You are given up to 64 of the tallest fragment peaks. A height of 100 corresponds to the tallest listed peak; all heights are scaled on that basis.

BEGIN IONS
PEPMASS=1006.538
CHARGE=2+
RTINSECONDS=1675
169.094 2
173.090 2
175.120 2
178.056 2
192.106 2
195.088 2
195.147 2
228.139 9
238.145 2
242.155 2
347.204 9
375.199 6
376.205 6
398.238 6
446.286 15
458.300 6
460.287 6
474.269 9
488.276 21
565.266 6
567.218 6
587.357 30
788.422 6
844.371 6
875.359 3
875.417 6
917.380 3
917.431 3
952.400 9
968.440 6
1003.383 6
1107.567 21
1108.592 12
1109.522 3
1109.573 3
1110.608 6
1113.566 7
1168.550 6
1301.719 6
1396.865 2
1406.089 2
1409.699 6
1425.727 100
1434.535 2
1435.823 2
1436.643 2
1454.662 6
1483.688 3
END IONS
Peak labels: y4 (458.300), y7 +NSE (788.422), y10 +PID (1113.566), b3 +VGA (228.139), b4 +F (375.199), b5 +V (474.269), b6 +L (587.357), b14 (1425.727)
First choice: VGAFVLPNTPIDNSEPLTK 90%
Neutral mass: 2011.061 Da
Residues the ladder does not order: V1-A3, P7-T9, P10-D12, N13-S14, P16-K19

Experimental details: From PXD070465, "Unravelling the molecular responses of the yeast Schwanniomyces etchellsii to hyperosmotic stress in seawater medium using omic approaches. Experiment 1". Recorded for this sample: organism: Schwanniomyces etchellsii; strain: CECT 11406; material: yeast cells. Peptides were generated by digestion with trypsin. MS/MS acquired on TripleTOF 6600+.